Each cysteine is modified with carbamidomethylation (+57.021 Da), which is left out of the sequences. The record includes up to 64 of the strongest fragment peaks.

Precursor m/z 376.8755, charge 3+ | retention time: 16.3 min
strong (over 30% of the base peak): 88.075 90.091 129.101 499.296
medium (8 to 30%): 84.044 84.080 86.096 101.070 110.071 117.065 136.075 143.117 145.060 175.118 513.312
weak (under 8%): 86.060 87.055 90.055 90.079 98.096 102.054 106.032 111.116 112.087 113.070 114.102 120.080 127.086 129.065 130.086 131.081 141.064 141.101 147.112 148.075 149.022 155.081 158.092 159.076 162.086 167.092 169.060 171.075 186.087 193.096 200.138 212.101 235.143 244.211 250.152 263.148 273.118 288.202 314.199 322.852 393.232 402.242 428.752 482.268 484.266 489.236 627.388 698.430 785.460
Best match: SGQASAKPNLR
Estimated probability: 0.99
Modified residues: none | Mass error: -0.0 ppm | Matched intensity: 32% | Bonds covered: 9 of 10 | Residues the ladder does not order: S1-G2
Marked peaks:
y1	175.118
y2	288.202
y3	402.242
y4	499.296
y4^2+	250.152
y5	627.388
y5^2+	314.199
y6	698.430
y7	785.460
y7^2+	393.232
y8^2+	428.752
b2	145.060
b3	273.118
y1-NH3	158.092
y4-NH3	482.268
y9-NH3^2+	484.266
a2	117.065
imm(Q-NH3)	84.044
imm(K-NH3)	84.080
imm(L/I)	86.096
imm(N)	87.055
imm(Q)	101.070
imm(R-NH3)	112.087

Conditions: Runs compare knockout and wild-type samples across two acquisition batches. The later batch pairs liver and lung samples from individual knockout and wild-type animals; the earlier batch splits samples into H and L groups. Proteolysis was carried out with trypsin. Peptides were fragmented with HCD.